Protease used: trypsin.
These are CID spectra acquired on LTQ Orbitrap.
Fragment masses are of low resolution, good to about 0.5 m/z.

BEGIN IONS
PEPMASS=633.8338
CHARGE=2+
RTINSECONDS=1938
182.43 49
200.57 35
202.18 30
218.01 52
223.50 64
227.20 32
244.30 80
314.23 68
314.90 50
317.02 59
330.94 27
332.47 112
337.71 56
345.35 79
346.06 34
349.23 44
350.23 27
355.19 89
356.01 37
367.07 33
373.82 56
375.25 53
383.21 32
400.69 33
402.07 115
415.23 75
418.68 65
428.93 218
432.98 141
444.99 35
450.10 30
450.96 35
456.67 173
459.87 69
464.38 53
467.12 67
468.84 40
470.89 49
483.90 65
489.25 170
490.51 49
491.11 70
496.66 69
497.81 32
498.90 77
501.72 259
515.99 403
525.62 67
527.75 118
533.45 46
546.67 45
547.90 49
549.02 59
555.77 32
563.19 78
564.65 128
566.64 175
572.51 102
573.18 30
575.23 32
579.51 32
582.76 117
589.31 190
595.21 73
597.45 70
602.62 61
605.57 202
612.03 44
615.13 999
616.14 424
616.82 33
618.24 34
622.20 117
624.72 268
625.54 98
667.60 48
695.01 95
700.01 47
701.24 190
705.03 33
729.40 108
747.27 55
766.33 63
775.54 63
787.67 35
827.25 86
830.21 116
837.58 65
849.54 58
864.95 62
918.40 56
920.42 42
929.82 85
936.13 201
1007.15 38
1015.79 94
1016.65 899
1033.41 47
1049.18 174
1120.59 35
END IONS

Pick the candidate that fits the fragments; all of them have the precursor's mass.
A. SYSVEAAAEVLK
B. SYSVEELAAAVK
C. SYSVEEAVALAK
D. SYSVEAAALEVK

Best fit: C
Matches among the b and y ions: 8 for A, 10 for B, 17 for C and 8 for D.

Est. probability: 98%
Identified fragments:
* 218.01 = y2
* 330.94 = y3
* 402.07 = y4
* 701.24 = y7
* 830.21 = y8
* 1016.65 = y10
* 695.01 = b6
* 936.13 = b9
* 1049.18 = b10
* 624.72 = precursor-H2O(2+)